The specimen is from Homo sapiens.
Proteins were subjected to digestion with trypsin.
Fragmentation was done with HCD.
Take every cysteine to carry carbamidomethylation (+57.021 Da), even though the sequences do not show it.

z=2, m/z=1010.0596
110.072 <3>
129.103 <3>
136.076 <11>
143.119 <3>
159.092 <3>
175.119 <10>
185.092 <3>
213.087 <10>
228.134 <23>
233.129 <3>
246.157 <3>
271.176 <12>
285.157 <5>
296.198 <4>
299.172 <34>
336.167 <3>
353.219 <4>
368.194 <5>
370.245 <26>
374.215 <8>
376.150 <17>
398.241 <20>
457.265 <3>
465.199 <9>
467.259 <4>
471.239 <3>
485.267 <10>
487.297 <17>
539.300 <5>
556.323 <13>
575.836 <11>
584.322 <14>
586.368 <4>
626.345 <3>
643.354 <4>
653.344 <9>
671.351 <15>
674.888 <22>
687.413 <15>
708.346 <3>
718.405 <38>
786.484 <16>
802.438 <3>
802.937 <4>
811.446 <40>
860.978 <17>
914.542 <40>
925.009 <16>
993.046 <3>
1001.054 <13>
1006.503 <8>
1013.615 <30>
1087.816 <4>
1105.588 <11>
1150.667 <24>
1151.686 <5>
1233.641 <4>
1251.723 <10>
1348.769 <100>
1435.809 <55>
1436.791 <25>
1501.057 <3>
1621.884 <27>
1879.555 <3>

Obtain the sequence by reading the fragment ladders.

Charge 2+ and m/z 1010.0596 put the neutral mass of the precursor at 2018.105 Da.

y series from the C-terminal end, starting value H2O + H+ (19.018):
y1 175.119: +156.101 = R
y2 246.157: +71.038 = A
y3 374.215: +128.058 = Q
y4 487.297: +113.082 = L/I
y5 586.368: +99.071 = V
y6 687.413: +101.045 = T
y7 786.484: +99.071 = V
y8 914.542: +128.058 = Q
y9 1013.615: +99.073 = V
y10 1150.667: +137.052 = H
y11 1251.723: +101.056 = T
y12 1348.769: +97.046 = P
y13 1435.809: +87.040 = S
y14 1621.884: +186.075 = W
End of the y ladder to MH+: 397.23 = residues left unassigned

b ions in order from the N-terminus, measured from a proton (1.007):
b ion 228.134: +227.127 = a gap that could be A + R, or L/I + N, or Q + V
b ion 299.172: +71.038 = A
b ion 398.241: +99.069 = V
b ion 584.322: +186.081 = W
b ion 671.351: +87.029 = S
b ion 1006.503: +335.152 = residues left unassigned
b ion 1105.588: +99.085 = V
b ion 1233.641: +128.053 = Q

So far the sequence reads [227.127 Da]AVWSPTHVQVTVLQAR, with masses in place of the unread parts. Any L could be I.

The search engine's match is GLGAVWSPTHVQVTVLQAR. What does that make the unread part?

GLG weighs 227.127, for the gap of 227.127.
Its calculated mass is 2018.106 Da, and the precursor gives 2018.105.

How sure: 99%
Fragment matches:
110.072,imm H
143.119,a2
159.092,imm W
175.119,y1
185.092,internal SP
228.134,b3
246.157,y2
271.176,a4
299.172,b4
336.167,internal PTH
370.245,a5
374.215,y3
398.241,b5
487.297,y4
556.323,a6
575.836,y10++
584.322,b6
586.368,y5
643.354,a7
653.344,b7-H2O
671.351,b7
674.888,y12++
687.413,y6
718.405,y13++
786.484,y7
802.438,y14-H2O++
802.937,y14-NH3++
811.446,y14++
860.978,y15++
914.542,y8
925.009,y17++
1001.054,precursor-H2O++
1006.503,b10
1013.615,y9
1105.588,b11
1150.667,y10
1233.641,b12
1251.723,y11
1348.769,y12
1435.809,y13
1621.884,y14